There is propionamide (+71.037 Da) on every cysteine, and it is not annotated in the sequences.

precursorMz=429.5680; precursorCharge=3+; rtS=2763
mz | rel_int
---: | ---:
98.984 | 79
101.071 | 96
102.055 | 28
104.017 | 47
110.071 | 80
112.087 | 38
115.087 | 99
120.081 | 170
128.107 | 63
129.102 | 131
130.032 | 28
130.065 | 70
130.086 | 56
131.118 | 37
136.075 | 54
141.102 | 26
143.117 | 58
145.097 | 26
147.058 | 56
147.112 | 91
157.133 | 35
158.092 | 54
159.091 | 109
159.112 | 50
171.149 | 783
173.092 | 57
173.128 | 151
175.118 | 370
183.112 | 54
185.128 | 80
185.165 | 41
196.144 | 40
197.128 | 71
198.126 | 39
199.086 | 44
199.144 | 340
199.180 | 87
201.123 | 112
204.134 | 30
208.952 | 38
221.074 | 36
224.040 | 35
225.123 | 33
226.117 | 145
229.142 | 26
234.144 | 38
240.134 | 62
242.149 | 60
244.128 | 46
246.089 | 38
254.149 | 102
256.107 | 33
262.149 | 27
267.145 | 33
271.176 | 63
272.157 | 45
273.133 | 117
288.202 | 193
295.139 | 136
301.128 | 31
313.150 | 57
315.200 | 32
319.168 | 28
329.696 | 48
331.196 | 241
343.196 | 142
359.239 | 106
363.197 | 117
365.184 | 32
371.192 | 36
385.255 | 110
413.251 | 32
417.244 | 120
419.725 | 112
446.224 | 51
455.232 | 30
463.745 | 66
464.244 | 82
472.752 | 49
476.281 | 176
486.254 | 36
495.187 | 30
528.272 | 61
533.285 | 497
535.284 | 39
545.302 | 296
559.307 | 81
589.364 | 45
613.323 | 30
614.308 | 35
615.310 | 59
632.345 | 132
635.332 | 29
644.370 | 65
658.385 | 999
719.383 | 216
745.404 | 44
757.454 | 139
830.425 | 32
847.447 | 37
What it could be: {"VTAAPQSVCALR": 0.99}
Mods: only the fixed ones
Molecular formula: C54H95N17O17S
Bond coverage: 9 of 11
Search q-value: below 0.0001
From protein: Alpha-2-macroglobulin (A2M, P01023)
Organism: Homo sapiens
Precursor neutral mass: 1285.682 Da
Peak labels:
ion	m/z
Imm-Q	101.071
Imm-R-NH3	112.087
y1-NH3	158.092
a2	173.128
y1	175.118
b2-H2O	183.112
b2	201.123
internal-TAA-H2O	226.117
internal-AAP	240.134
internal-TAA	244.128
b3-H2O	254.149
y4++	267.145
y2-NH3	271.176
b3	272.157
y2	288.202
internal-PQS-H2O	295.139
internal-PQS	313.150
a4	315.200
b4	343.196
y3	359.239
y8-H2O++	463.745
y8++	472.752
y4	533.285
y6	719.383
y7	847.447

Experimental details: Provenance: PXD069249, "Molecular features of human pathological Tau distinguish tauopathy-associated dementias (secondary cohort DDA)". Sample: Homo sapiens. Recorded for this sample: material: brain tissue, Brodmann area 39; extract: sarkosyl-insoluble fraction; clinical group: progressive supranuclear palsy. Proteolysis was carried out with trypsin. Instrument: Q Exactive HF, HCD.